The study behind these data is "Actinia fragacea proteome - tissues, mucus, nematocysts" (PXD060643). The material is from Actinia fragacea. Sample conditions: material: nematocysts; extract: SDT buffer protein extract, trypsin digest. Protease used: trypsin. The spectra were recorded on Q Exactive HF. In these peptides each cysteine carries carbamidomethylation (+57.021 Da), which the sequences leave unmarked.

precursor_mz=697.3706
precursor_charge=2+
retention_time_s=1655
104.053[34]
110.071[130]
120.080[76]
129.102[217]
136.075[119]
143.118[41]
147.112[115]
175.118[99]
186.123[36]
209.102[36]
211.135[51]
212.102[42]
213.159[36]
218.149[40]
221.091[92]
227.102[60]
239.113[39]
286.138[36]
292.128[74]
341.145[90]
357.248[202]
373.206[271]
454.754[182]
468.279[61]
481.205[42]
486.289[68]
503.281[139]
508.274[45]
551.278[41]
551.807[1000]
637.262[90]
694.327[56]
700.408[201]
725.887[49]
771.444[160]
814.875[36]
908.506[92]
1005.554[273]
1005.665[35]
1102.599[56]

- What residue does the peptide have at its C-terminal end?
  The residue is arginine (R).

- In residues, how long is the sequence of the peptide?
  15 residues long.

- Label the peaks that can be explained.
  [(110.071, "imm(H)"), (136.075, "imm(Y)"), (175.118, "y1"), (209.102, "internal HA"), (221.091, "b2"), (292.128, "b3"), (454.754, "y10^2+"), (503.281, "y11^2+"), (551.807, "y12^2+"), (694.327, "b7"), (700.408, "y8"), (771.444, "y9"), (908.506, "y10"), (1005.554, "y11"), (1102.599, "y12")]

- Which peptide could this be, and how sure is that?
    YGAPPHAGGGIGLAR, probability 99%